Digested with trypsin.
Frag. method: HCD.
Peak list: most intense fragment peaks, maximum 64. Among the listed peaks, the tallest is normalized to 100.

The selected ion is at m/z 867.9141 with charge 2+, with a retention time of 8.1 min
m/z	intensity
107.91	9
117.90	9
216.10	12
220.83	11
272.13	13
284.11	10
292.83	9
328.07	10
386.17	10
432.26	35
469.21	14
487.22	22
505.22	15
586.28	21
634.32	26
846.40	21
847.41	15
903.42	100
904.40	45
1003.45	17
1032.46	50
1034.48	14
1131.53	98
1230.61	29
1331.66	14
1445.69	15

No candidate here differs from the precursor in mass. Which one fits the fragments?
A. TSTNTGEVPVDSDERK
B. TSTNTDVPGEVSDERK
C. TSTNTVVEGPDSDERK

Answer: C
The matched b and y ions number 6 for A, 6 for B and 10 for C.

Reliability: secure, 99%
Peaks accounted for: {"internal TN": 216.10, "b3-H2O": 272.13, "b4-H2O": 386.17, "y3": 432.26, "b5-H2O": 487.22, "b5": 505.22, "b6-H2O": 586.28, "y5": 634.32, "y7": 846.40, "y8": 903.42, "y9": 1032.46, "y10": 1131.53, "y11": 1230.61, "y12": 1331.66, "y13": 1445.69}